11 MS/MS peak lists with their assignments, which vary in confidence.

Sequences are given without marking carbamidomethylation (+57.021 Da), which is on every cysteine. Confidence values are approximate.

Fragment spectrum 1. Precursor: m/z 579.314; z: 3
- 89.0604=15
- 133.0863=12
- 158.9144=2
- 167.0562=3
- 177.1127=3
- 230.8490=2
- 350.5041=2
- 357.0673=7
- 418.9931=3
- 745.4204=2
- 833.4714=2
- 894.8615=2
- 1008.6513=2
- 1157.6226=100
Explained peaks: -
Proposed sequence: no confident match
Observed mass: 1734.920 Da

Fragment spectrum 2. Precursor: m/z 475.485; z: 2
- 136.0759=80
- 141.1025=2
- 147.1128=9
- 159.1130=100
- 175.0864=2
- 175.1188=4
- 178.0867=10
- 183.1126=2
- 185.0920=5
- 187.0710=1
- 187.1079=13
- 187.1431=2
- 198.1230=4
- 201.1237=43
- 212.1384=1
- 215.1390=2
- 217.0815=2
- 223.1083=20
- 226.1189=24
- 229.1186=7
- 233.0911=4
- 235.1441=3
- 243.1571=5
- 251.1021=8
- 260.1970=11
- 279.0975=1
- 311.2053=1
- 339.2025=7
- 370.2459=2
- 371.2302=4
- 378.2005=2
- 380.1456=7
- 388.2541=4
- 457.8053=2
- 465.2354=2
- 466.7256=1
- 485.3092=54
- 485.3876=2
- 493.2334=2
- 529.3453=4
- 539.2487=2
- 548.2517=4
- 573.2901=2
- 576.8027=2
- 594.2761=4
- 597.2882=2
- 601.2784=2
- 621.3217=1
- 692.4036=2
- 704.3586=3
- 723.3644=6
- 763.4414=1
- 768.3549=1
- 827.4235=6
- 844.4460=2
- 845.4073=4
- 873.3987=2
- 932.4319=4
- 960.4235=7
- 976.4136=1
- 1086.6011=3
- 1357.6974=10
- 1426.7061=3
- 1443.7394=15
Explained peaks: -
Proposed sequence: no confident match
Observed mass: 948.955 Da

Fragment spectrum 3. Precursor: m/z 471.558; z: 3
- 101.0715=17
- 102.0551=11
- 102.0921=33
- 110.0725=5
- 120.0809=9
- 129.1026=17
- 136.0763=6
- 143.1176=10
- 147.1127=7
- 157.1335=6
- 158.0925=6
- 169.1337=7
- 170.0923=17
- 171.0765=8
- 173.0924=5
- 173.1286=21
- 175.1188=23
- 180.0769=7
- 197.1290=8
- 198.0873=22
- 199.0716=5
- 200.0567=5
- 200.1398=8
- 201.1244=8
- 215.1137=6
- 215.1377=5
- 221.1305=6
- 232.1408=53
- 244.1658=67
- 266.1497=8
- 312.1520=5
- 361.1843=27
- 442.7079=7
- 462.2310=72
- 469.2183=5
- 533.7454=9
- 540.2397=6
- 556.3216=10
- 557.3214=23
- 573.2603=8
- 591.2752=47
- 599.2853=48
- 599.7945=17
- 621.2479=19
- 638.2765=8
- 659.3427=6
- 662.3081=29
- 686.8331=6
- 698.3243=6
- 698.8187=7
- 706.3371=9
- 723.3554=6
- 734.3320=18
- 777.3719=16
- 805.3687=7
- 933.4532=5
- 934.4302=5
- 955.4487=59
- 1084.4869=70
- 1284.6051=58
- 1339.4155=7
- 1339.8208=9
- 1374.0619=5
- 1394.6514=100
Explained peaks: -
Proposed sequence: unassigned
Observed mass: 1411.652 Da

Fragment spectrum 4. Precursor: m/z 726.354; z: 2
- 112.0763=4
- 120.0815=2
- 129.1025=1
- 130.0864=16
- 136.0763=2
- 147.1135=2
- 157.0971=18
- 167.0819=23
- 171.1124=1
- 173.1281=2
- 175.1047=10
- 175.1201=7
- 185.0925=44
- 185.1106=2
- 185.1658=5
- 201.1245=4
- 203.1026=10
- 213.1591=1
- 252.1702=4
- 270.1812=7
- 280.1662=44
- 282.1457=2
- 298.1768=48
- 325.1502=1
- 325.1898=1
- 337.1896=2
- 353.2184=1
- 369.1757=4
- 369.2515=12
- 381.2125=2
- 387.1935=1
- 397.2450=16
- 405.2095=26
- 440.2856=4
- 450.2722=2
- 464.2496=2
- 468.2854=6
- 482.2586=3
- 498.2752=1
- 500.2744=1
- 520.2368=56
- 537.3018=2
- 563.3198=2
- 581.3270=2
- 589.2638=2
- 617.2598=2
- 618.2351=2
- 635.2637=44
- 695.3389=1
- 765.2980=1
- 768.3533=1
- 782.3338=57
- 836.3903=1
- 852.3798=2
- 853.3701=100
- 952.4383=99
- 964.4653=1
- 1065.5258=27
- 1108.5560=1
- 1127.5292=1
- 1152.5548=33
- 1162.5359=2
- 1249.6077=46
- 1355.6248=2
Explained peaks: -
Proposed sequence: none found
Observed mass: 1450.693 Da

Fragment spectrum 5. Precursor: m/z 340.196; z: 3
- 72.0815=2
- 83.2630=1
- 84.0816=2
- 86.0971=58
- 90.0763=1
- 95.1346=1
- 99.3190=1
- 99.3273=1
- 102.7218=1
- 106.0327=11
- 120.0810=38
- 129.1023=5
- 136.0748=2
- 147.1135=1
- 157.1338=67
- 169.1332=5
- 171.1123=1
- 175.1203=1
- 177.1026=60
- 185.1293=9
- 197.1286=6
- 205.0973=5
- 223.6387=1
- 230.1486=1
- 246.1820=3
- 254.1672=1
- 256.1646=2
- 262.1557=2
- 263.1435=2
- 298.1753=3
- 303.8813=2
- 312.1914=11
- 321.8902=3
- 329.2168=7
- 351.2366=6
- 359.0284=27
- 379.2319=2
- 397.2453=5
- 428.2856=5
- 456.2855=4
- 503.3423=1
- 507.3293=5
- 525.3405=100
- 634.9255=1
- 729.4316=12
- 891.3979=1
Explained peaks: -
Proposed sequence: unknown
Observed mass: 1017.566 Da

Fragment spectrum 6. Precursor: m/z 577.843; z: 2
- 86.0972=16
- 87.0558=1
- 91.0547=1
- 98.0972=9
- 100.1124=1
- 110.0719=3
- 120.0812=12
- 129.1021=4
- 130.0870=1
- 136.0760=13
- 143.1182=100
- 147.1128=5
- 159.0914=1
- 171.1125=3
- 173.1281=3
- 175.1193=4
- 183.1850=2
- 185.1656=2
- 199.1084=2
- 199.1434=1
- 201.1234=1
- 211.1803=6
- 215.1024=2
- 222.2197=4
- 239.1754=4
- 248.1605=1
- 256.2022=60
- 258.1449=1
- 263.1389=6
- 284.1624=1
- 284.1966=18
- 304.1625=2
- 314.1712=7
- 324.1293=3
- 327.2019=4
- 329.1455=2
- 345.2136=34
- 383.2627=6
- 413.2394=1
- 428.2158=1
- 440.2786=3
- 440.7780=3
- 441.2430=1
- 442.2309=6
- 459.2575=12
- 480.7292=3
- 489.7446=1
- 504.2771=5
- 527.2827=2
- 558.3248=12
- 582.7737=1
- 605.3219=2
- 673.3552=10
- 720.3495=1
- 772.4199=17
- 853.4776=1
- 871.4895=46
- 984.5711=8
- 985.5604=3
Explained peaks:
mz,ion
147.1128,y1 +K
673.3552,y6
772.4199,y7 +V
871.4895,y8 +V
984.5711,y9 +L
171.1125,b2 +IG
284.1966,b3 +L
383.2627,b4 +V
129.1021,y1-18
130.0870,y1-17
527.2827,y5-17
853.4776,y8-18
143.1182,a2
256.2022,a3
199.1434,VV internal
86.0972,imm L/I
Proposed sequence: IGLVVEGDPKK
Reliability: 40%
Observed mass: 1153.671 Da

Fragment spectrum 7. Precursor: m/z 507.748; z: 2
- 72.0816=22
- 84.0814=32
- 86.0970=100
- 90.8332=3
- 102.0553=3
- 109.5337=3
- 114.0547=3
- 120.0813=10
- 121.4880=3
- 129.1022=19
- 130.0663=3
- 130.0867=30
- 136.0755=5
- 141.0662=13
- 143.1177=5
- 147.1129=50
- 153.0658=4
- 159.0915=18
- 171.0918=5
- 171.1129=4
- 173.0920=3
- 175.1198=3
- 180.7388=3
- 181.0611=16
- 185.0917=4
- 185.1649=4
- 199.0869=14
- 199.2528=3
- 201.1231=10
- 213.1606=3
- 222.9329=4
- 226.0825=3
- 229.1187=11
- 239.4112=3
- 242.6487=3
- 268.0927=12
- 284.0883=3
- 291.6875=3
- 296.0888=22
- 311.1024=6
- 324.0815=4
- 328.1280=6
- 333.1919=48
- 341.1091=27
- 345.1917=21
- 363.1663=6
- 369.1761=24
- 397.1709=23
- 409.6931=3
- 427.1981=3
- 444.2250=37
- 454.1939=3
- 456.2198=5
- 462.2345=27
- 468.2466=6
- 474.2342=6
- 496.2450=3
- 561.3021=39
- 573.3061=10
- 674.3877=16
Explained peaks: -
Proposed sequence: no peptide assigned
Observed mass: 1013.481 Da

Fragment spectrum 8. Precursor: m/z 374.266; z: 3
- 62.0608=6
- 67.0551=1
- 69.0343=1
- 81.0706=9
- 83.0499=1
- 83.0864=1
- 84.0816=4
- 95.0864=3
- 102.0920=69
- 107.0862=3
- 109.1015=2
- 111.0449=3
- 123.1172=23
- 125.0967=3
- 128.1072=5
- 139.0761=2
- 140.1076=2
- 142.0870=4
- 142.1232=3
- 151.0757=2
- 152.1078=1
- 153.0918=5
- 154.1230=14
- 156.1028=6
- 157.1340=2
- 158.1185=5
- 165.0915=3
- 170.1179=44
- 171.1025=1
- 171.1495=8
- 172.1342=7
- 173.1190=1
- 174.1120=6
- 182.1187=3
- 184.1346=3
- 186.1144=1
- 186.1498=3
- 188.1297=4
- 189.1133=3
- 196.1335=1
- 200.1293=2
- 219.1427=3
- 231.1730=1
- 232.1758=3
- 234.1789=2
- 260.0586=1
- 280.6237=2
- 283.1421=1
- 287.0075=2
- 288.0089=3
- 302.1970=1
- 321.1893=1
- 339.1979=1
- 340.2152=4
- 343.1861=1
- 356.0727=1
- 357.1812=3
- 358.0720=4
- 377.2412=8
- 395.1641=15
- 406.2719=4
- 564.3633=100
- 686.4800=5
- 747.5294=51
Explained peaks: -
Proposed sequence: unassigned
Observed mass: 1119.776 Da

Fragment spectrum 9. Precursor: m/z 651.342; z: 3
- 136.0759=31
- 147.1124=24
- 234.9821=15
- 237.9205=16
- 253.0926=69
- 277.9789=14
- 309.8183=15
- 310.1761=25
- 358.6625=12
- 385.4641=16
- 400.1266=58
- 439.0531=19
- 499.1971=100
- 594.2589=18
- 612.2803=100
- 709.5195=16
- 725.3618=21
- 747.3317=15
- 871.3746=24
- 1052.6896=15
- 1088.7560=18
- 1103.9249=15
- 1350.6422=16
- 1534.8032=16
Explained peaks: -
Proposed sequence: unidentified
Observed mass: 1951.004 Da

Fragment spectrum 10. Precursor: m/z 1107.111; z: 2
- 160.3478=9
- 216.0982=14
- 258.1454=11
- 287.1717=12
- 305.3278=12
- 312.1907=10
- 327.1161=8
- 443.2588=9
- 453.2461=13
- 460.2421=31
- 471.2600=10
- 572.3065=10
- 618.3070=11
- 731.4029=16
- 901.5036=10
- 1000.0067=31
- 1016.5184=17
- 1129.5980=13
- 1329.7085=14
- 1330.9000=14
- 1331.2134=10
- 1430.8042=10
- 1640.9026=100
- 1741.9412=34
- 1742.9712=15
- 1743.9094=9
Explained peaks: -
Proposed sequence: no reliable match
Observed mass: 2212.207 Da

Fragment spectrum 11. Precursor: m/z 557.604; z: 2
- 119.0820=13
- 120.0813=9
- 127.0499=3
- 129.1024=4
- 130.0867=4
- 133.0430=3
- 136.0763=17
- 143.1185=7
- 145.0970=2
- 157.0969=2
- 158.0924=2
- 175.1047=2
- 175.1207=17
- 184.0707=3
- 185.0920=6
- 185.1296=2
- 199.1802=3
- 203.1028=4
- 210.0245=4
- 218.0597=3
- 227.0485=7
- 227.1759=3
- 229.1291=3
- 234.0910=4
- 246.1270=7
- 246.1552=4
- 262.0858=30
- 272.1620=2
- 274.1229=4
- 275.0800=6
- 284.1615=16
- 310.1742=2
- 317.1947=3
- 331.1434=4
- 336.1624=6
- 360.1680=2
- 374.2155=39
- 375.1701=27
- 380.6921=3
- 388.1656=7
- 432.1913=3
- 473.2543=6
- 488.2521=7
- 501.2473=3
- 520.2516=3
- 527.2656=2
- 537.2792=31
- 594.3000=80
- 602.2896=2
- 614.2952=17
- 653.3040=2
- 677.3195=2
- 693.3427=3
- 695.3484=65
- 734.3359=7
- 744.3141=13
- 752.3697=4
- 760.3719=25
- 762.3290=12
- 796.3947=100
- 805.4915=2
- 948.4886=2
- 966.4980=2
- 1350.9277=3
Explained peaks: -
Proposed sequence: none found
Observed mass: 1113.193 Da

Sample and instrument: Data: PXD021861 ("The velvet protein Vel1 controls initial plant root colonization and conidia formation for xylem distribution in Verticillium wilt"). The sample material stems from Verticillium dahliae JR2. Proteolytic enzyme: trypsin. The spectra were recorded on Q Exactive HF. Multiply charged fragments may be listed at their singly charged m/z, since the data were charge-deconvoluted.